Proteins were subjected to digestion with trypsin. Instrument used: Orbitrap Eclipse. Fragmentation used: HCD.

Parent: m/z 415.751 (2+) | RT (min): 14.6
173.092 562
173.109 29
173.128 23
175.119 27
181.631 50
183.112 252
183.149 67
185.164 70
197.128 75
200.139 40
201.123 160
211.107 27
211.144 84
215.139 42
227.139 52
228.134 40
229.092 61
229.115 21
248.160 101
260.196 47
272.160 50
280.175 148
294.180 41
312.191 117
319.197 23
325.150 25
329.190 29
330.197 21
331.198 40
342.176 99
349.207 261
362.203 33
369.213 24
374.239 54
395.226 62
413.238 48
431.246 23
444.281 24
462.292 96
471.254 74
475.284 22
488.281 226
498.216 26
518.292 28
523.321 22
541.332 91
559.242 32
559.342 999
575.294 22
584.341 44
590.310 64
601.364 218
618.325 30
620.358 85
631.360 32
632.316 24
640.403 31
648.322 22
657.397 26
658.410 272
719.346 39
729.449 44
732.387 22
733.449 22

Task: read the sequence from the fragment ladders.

The neutral mass is 829.487 Da for the 2+ precursor at m/z 415.751.

Take water plus a proton (19.018) as the start and read the y series from the C-terminus:
y2 248.160: +229.142 = perhaps K + T (order unknown)
y3 349.207: +101.047 = T
y4 462.292: +113.085 = L/I
y5 559.342: +97.050 = P
y6 658.410: +99.068 = V
y7 729.449: +71.039 = A
Taking the last y ion from MH+ leaves 101.05 = T

Reading the b ions from the N-terminus, with a proton (1.007) as the start:
b2 173.092: +172.085 = perhaps A + T (order unknown)
b3 272.160: +99.068 = V
b4 369.213: +97.053 = P

Result: TAVPLT<gap 229.142>, incomplete where a mass is shown. L = Leu or Ile.

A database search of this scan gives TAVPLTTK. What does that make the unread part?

229.142 = TK (calculated 229.143)
The peptide's calculated mass is 829.491 Da.

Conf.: 0.99
Identified fragments: [(173.092, "b2"), (183.149, "int(PL-CO)"), (197.128, "int(VP)"), (211.144, "int(PL)"), (215.139, "int(LT)"), (248.160, "y2"), (272.160, "b3"), (280.175, "y5++"), (294.180, "int(PLT-H2O)"), (312.191, "int(PLT)"), (331.198, "y3-H2O"), (349.207, "y3"), (369.213, "b4"), (413.238, "int(PLTT)"), (444.281, "y4-H2O"), (462.292, "y4"), (541.332, "y5-H2O"), (559.342, "y5"), (640.403, "y6-H2O"), (658.410, "y6"), (729.449, "y7")]